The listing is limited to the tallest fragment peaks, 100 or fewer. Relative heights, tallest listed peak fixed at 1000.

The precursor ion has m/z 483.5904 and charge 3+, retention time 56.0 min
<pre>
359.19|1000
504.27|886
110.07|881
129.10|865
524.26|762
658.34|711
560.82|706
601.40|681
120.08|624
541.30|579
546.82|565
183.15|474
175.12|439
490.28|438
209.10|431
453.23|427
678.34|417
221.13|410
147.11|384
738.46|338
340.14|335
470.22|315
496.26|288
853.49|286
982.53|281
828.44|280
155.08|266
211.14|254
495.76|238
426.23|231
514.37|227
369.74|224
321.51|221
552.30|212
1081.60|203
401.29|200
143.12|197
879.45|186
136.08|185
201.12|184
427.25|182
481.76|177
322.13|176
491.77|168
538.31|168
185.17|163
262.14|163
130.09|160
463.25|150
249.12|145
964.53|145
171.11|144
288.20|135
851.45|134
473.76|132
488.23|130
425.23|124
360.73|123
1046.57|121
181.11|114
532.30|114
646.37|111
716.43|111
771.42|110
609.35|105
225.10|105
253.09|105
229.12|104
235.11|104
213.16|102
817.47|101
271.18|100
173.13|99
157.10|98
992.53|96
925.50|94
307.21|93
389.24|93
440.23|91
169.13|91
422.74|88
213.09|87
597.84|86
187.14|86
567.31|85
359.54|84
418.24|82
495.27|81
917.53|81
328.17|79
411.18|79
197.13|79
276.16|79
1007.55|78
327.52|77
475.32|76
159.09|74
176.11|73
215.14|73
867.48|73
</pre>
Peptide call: HAMIAPGLGLEPDK (99%)
Intensity explained: 35%
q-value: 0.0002
Order not shown by the fragments: H1-A2, G9-L10
What each peak is:
- 110.07: immonium H
- 129.10: y1-18
- 130.09: y1-17
- 147.11: y1
- 181.11: a2
- 209.10: b2
- 262.14: y2
- 322.13: b3-18
- 340.14: b3
- 359.19: y3
- 425.23: a4
- 453.23: b4
- 463.25: y9(2+)
- 470.22: y4-18
- 488.23: y4
- 524.26: b5
- 567.31: internal PGLGLE
- 658.34: y6
- 678.34: b7
- 771.42: y7
- 828.44: y8
- 925.50: y9

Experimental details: The protease here was trypsin. Acquired on Orbitrap Exploris 480 with HCD.